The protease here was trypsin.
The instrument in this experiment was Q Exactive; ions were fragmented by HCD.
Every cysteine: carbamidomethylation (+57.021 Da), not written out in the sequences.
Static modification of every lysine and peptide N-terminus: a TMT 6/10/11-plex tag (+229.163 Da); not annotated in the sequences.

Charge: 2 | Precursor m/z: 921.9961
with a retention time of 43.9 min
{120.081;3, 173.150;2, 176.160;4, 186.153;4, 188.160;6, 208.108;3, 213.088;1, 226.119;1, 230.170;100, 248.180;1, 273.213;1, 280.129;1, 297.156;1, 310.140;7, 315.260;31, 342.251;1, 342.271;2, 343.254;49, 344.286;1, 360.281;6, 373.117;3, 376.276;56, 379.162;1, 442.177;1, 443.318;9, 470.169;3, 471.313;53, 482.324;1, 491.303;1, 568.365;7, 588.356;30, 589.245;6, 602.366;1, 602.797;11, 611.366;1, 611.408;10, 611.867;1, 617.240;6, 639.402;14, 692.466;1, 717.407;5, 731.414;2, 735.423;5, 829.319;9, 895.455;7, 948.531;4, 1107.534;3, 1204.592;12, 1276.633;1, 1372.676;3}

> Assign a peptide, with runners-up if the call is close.
IQPAPPDCFPDK
How sure: 99%

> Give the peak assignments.
230.170: cleaved tag
376.276: y1
471.313: b2
343.254: b1
315.260: a1
588.356: y3
639.402: b4
1204.592: y8
602.797: y8^2
611.408: a4
443.318: a2
895.455: y5
310.140: int(PPD)
568.365: b3
617.240: int(PPDCF)
735.423: y4
717.407: y4-H2O
948.531: b7
1107.534: y7
120.081: imm. F
373.117: int(PDC)
470.169: int(PPDC)
1372.676: y10
213.088: int(PD)
491.303: y2
297.156: int(QPA)
226.119: int(QP)

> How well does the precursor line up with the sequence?
Theoretical m/z 921.9949; mass error +1.4 ppm.

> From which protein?
Filamin-C (Flnc, Q8VHX6), residues 659 to 670.

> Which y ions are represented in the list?
y1, y2, y3, y4, y5, y7, y8 and y10.